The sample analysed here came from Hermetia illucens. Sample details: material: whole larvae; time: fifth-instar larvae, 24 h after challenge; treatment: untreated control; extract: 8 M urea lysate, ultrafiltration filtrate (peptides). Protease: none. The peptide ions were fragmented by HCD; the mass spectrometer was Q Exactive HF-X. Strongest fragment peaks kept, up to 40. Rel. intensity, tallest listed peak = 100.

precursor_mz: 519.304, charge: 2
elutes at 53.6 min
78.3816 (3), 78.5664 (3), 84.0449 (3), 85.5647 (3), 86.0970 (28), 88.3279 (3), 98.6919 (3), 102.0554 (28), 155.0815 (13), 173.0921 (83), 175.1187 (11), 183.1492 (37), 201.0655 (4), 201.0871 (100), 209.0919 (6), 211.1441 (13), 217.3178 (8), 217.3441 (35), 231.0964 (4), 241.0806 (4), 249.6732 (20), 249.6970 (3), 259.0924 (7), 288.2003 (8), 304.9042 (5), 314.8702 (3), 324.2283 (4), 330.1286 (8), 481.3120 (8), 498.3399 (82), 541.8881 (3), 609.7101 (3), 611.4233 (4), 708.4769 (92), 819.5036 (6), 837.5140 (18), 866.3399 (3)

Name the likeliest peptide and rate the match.
- AEEPIPILR (confidence 99%)

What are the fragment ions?
* 84.0449 = immonium E-18
* 86.0970 = immonium L/I
* 102.0554 = immonium E
* 173.0921 = a(2)
* 175.1187 = y(1)
* 183.1492 = int. PI-28
* 201.0871 = b(2)
* 211.1441 = int. PI
* 231.0964 = int. EE-28
* 241.0806 = int. EE-18
* 249.6732 = y(4)(2+)
* 259.0924 = int. EE
* 288.2003 = y(2)
* 324.2283 = int. IPI
* 330.1286 = b(3)
* 481.3120 = y(4)-17
* 498.3399 = y(4)
* 611.4233 = y(5)
* 708.4769 = y(6)
* 819.5036 = y(7)-18
* 837.5140 = y(7)

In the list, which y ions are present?
y1, y2, y4, y5, y6 and y7.

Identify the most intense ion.
m/z 201.0871 = b(2); the first 2 residues (AE), charge 1+.

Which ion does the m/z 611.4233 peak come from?
At m/z 611.4233 the ion is y(5), which denotes the last 5 residues (IPILR), charge 1+.

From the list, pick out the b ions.
b2 and b3.